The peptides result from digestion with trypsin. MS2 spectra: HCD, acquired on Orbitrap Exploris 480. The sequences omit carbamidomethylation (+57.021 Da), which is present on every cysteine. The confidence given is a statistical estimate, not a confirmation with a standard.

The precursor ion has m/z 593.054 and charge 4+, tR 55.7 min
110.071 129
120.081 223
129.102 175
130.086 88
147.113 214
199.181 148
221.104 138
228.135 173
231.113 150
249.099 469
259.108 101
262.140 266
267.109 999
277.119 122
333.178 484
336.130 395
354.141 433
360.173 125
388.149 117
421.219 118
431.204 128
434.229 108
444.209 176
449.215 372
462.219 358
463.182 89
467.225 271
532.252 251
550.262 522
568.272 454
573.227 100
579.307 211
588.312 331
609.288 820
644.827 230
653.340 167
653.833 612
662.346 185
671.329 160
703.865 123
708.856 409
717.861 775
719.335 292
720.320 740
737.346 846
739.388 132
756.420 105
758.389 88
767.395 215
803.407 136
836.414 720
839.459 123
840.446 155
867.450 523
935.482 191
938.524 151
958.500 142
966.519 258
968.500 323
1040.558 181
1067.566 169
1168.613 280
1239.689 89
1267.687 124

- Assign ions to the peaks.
  110.071 imm(H), 120.081 imm(F), 129.102 y1-H2O, 130.086 y1-NH3, 147.113 y1, 228.135 internal QV, 249.099 b2-H2O, 259.108 internal FE-H2O, 262.140 y2, 267.109 b2, 277.119 internal FE, 333.178 y3, 336.130 b3-H2O, 354.141 b3, 360.173 y6-H2O++, 444.209 y4-H2O, 449.215 b4-H2O, 462.219 y4, 463.182 internal FEAD, 467.225 b4, 550.262 b5-H2O, 568.272 b5, 579.307 b11-H2O++, 588.312 b11++, 609.288 y5, 644.827 b12-H2O++, 653.833 b12++, 708.856 b13-H2O++, 717.861 b13++, 719.335 y6-H2O, 720.320 y6-NH3, 737.346 y6, 758.389 b14-H2O++, 767.395 b14++, 803.407 y14++, 836.414 y7, 935.482 y8

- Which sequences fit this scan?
  EHSITPVSRPAMQVVQFEADK
How sure: confident, 99%